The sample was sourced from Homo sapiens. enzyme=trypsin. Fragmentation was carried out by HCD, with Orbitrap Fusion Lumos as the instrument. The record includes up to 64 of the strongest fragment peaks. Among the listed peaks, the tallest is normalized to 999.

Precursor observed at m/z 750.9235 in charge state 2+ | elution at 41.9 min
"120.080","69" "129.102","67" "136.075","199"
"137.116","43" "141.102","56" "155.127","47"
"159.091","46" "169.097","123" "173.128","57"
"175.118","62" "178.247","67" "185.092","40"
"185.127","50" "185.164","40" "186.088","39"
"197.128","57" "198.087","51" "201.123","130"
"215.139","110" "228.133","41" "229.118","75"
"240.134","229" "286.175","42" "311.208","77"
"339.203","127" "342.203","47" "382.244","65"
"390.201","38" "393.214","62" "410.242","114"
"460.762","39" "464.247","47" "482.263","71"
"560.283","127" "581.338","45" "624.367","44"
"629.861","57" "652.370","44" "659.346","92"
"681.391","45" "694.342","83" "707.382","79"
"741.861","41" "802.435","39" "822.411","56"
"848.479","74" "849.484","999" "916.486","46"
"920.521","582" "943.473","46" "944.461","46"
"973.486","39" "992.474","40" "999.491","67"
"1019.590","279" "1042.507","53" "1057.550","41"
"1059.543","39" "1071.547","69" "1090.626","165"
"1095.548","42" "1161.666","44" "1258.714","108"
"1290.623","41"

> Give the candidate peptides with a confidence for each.
ELPAAVAPAGPASLAR(+10)
Probability correct: 0.99
Runners-up: n/a

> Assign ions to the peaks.
- PA-CO internal, 141.10
- PA internal, 169.10
- SL-CO internal, 173.13
- y1+, 185.13
- SL internal, 201.12
- a2+, 215.14
- PAA internal, 240.13
- PAAV internal, 339.20
- b4-H2O+, 393.21
- PAAVA internal, 410.24
- y10++, 460.76
- b5-H2O+, 464.25
- b5+, 482.26
- b6+, 581.34
- y6+, 624.37
- y14++, 629.86
- b7+, 652.37
- y7+, 681.39
- b9-H2O+, 802.44
- y9+, 849.48
- y10+, 920.52
- y11+, 1019.59
- y12+, 1090.63
- y13+, 1161.67
- y14+, 1258.71